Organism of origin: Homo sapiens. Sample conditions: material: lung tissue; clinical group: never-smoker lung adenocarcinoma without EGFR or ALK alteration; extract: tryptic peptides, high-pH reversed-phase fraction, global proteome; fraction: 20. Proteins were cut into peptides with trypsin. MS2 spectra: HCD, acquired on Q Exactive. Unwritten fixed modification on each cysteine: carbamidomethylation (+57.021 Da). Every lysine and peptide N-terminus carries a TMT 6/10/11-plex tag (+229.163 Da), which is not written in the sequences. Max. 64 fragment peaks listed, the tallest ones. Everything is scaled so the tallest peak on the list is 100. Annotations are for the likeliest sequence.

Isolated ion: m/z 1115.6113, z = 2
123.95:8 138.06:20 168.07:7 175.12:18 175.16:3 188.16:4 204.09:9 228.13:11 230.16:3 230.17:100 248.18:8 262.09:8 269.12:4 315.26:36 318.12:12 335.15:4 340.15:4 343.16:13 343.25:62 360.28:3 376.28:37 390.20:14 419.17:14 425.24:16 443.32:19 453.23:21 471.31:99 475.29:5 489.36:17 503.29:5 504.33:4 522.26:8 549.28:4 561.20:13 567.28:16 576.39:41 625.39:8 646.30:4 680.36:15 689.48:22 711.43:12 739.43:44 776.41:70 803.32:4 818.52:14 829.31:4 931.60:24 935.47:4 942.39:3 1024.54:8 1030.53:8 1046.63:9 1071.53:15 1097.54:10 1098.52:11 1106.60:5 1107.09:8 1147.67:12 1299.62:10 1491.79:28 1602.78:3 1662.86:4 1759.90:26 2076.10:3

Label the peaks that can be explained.
- y1, 376.28
- y2, 489.36
- y3, 576.39
- y4, 689.48
- y5, 818.52
- y6, 931.60
- y7, 1046.63
- y8, 1147.67
- y11, 1491.79
- y13, 1662.86
- y14, 1759.90
- b1, 343.25
- b2, 471.31
- b4, 625.39
- b5, 739.43
- b10, 1299.62
- a1, 315.26
- a2, 443.32
- a5, 711.43
- precursor-H2O++, 1106.60
- internal-CT, 262.09
- internal-PGN, 269.12
- internal-PSCTD, 561.20
- tag ion, 230.17

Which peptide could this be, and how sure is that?
IQPGNPSCTDLELSLK
Estimated probability: 99%

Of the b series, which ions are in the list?
b1, b2, b4, b5 and b10.

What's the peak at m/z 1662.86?
Ion: y13. m/z: 1662.86. Corresponds to the last 13 residues (GNPSCTDLELSLK), charge 1+.

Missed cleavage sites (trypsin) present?
Missed cleavages: none.